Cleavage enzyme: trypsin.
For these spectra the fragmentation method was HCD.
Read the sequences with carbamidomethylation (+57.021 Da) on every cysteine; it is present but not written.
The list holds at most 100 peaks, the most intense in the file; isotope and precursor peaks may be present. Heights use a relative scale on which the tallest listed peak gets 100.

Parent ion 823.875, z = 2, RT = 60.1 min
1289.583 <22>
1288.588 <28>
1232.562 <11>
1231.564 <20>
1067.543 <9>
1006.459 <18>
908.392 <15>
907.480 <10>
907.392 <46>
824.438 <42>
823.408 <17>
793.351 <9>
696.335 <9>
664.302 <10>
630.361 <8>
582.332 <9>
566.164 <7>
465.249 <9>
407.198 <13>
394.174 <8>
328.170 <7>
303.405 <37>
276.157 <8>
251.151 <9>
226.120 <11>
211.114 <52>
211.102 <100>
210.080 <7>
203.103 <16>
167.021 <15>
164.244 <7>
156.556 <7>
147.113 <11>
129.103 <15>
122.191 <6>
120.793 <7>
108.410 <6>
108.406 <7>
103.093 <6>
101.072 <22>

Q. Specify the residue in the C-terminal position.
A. K (lysine).

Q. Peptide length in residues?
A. A total of 14 residues.

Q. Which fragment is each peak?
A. {"101.072": "imm. Q", "129.103": "y1-H2O", "147.113": "y1", "203.103": "a2", "276.157": "y2", "407.198": "y3", "664.302": "y5", "793.351": "y6", "907.392": "y7", "908.392": "y7 13C", "1006.459": "y8", "1231.564": "y10", "1232.562": "y10 13C", "1288.588": "y11", "1289.583": "y11 13C"}

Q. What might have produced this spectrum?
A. TEQGPQVNEEQMEK
Confidence: confident
Next best: none found

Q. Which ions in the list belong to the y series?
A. y1, y2, y3, y5, y6, y7, y8, y10 and y11.

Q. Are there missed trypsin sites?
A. The peptide contains none.